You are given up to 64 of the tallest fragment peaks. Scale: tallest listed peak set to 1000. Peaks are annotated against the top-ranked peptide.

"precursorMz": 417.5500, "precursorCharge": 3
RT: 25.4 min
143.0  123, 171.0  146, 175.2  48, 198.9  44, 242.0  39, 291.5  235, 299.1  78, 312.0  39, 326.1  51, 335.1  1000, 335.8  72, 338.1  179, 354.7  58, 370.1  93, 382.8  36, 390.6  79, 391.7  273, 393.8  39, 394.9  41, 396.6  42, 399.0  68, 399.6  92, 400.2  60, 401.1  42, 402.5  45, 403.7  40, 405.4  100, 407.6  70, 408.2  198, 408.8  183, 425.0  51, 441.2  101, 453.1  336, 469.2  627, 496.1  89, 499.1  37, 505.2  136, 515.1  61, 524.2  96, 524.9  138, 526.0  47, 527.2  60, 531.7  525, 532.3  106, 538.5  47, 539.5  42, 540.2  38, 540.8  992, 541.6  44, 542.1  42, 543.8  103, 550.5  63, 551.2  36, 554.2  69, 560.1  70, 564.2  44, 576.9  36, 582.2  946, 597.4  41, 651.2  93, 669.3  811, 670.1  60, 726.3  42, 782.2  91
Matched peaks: 335.1 = b8 2+; 540.8 = y10 2+; 582.2 = y4 or b7; 669.3 = y5 or b8; 469.2 = b6; 531.7 = y10-H2O 2+; 453.1 = y3; 391.7 = y6 2+; 291.5 = b7 2+ or y4 2+; 338.1 = y2; 171.0 = b2; 505.2 = y9 2+; 143.0 = a2; 441.2 = y7 2+; 370.1 = b5; 651.2 = y5-H2O; 399.6 = b9 2+; 782.2 = y6; 299.1 = b4; 597.4 = y11 2+; 242.0 = b3
Sequence: GLAGAVISEDYR - very high, 99%
PTMs: none
Formula: C54H87N15O19
Calculated monoisotopic mass: 1249.6303 Da
Precursor mass error: -1.7 ppm
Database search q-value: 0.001
Precursor neutral mass: 1249.628 Da
Peptide ends: one end was not made by the enzyme
Residues whose order the peaks leave open: I7-S8, Y11-R12

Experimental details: Species listed for the study: Halobacterium salinarum and Homo sapiens. The study monitors systematic precursor mass shifts in high-resolution LC-MS/MS proteomics data, using tryptic digests of Halobacterium salinarum NRC-1 lysates, including a gas vesicle-depleted lysate, and human lung adenocarcinoma cell line lysates. This run is a gas vesicle-depleted lysate of H. salinarum NRC-1. Sample details: strain: NRC-1; material: gas vesicle-depleted cell lysate; medium: complex Halobacterium medium with trace metals (CM+). Proteolysis: trypsin. MS instrument: LTQ Orbitrap | fragmentation: CID. Fragment m/z values are accurate only to about 0.5.